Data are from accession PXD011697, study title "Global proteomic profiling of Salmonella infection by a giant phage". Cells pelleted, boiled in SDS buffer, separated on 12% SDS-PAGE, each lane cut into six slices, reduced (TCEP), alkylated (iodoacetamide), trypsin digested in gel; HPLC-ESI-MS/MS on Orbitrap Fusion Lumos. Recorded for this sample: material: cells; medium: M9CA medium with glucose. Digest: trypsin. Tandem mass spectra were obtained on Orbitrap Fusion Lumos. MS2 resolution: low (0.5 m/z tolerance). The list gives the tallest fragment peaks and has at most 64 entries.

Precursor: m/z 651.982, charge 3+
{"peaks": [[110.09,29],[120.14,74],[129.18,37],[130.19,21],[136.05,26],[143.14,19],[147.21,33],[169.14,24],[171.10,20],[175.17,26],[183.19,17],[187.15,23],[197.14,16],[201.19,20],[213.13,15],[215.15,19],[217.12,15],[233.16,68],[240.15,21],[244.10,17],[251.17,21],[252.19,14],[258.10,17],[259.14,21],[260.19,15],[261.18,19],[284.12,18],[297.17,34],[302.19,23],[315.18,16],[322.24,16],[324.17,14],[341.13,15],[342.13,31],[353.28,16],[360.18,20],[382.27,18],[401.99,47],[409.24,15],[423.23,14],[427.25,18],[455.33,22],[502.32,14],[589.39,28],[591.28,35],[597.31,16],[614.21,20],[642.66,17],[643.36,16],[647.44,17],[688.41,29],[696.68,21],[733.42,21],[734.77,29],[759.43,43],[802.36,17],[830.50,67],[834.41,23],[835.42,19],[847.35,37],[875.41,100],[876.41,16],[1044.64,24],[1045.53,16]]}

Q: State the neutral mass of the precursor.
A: Using (m/z − 1.00728) × 3, the mass is 1952.924 Da.

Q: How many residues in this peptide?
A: 17 residues in total.

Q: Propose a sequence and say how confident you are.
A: FLSDVVC(cam)ADLKDPTMDK 0.99

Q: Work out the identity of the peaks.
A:
m/z 147.21: y(1)
m/z 197.14: y(3)++
m/z 591.28: y(5)
m/z 834.41: y(7)
m/z 647.44: y(11)++
m/z 261.18: b(2)
m/z 129.18: y(1)-H2O
m/z 643.36: b(6)-H2O
m/z 233.16: a(2)
m/z 847.35: y(15)++ or b(15)++
m/z 120.14: F immonium

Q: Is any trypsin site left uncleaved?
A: The enzyme failed to cut after K11, giving a count of 1.

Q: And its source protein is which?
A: Uncharacterized protein (SPN3US_0032, G5DEC5), residues 120 to 136.

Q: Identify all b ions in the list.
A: b2.

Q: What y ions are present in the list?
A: y1, y3, y5, y7 and y11.